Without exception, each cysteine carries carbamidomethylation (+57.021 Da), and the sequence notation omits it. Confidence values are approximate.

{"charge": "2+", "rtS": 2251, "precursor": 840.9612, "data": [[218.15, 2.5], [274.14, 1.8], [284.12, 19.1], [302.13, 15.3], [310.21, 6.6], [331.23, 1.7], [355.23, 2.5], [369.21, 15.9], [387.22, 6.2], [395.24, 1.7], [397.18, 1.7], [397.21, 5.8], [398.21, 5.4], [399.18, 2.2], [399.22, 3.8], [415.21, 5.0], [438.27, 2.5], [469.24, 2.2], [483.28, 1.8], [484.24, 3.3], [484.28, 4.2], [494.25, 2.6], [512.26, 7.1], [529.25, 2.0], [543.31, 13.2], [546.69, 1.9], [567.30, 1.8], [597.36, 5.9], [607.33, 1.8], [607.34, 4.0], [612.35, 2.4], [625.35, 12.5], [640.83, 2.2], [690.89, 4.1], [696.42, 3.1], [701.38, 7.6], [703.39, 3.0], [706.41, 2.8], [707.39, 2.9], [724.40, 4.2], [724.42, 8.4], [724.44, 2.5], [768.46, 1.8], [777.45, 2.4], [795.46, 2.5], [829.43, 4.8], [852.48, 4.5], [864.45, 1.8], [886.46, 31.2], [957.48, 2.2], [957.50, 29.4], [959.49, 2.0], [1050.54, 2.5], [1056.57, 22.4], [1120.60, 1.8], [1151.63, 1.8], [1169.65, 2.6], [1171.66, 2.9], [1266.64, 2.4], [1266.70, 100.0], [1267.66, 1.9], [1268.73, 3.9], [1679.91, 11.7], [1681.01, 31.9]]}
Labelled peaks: 218.15 (y(2)), 331.23 (y(3)), 543.31 (y(5)), 701.38 (y(7)), 829.43 (y(8)), 886.46 (y(9)), 957.50 (y(10)), 1056.57 (y(11)), 1169.65 (y(12)), 1266.70 (y(13)), 302.13 (b(3)), 415.21 (b(4)), 512.26 (b(5)), 625.35 (b(6)), 724.42 (b(7)), 795.46 (b(8)), 852.48 (b(9)), 1151.63 (y(12)-H2O), 284.12 (b(3)-H2O), 397.21 (b(4)-H2O), 494.25 (b(5)-H2O), 607.34 (b(6)-H2O), 706.41 (b(7)-H2O), 777.45 (b(8)-H2O), 1050.54 (b(11)-NH3), 1120.60 (b(12)-H2O), 274.14 (a(3)), 387.22 (a(4)), 484.28 (a(5)), 597.36 (a(6)), 438.27 (internal-PIVAG)
Best candidate: VDSLPIVAGQSAPDIAK
Match confidence: 0.99
Molecular formula: C74H125N19O25
Intensity explained: 70%
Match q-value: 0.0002
Protein: Signal recognition particle protein (srp, A0A0H3CCF4)

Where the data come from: Taxonomy: Caulobacter vibrioides NA1000. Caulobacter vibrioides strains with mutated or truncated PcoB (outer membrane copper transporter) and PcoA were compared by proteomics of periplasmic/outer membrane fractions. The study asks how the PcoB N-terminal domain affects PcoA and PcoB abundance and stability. Experimental condition: strain: NA1000; medium: PYE. The enzyme used for digestion was trypsin. Measured on timsTOF Pro.